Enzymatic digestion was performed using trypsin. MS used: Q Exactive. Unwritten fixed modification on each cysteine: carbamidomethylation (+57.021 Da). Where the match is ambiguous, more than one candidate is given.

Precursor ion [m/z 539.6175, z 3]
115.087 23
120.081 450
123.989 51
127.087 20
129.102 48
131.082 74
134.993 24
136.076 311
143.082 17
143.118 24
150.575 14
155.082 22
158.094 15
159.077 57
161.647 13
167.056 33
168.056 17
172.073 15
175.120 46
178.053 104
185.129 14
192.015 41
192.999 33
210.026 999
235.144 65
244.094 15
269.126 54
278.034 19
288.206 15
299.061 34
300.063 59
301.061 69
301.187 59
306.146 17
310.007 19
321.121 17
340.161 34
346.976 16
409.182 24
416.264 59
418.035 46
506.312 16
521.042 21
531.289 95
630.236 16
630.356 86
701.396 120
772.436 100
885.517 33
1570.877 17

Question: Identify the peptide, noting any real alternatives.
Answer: SAFPGNASLAAVDQLR
Reliability: 99%
Alternative assignments: -

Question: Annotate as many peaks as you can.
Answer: 120.081 -> imm. F, 131.082 -> a(2)+, 158.094 -> y(1)-NH3+, 159.077 -> b(2)+, 175.120 -> y(1)+, 269.126 -> internal PGN, 288.206 -> y(2)+, 306.146 -> b(3)+, 340.161 -> internal PGNA, 416.264 -> y(3)+, 531.289 -> y(4)+, 630.356 -> y(5)+, 701.396 -> y(6)+, 772.436 -> y(7)+, 885.517 -> y(8)+

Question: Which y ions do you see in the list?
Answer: y1, y2, y3, y4, y5, y6, y7 and y8.

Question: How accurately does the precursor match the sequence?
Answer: The m/z should be 539.6179 in theory, so the error is -0.7 ppm.